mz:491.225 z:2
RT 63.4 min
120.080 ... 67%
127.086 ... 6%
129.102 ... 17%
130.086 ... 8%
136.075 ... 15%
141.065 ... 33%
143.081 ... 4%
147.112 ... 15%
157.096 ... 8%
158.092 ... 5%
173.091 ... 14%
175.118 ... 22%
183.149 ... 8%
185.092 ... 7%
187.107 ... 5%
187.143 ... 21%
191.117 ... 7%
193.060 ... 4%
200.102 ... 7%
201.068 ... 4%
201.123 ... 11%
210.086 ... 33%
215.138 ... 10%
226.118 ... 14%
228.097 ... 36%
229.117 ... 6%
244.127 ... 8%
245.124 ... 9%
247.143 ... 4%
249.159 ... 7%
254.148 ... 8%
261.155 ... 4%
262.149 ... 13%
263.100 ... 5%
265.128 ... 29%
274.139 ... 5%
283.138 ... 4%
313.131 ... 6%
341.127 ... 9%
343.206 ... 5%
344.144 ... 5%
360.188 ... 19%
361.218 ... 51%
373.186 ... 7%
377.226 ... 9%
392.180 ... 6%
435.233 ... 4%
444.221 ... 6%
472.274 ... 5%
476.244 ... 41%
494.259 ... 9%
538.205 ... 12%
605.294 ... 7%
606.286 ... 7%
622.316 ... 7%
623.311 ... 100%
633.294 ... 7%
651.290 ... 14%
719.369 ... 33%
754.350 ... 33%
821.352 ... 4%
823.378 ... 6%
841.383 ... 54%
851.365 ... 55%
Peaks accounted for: 175.118 = y(1), 262.149 = y(2), 361.218 = y(3), 476.244 = y(4), 623.311 = y(5), 754.350 = y(6), 841.383 = y(7), 141.065 = b(1), 228.097 = b(2), 158.092 = y(1)-NH3, 245.124 = y(2)-NH3, 343.206 = y(3)-H2O, 606.286 = y(5)-NH3, 823.378 = y(7)-H2O, 210.086 = b(2)-H2O, 341.127 = b(3)-H2O, 200.102 = a(2), 187.107 = int. VS, 263.100 = int. FD, 120.080 = Imm-F
Candidate sequences:
1. [Carbamyl]-PSMFDVSR - 0.99
Formula: C41H64N12O14S
Theoretical neutral mass: 980.4386 Da
Bond coverage: 7 of 7
Precursor neutral mass: 980.435 Da

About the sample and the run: In terms of species, the sample is from Homo sapiens. The sample: run type: fraction series; strain: HEK293; material: cells; dose: 1 mg peptide; fraction: 01. The proteins were cleaved with trypsin. The fragmentation method was HCD.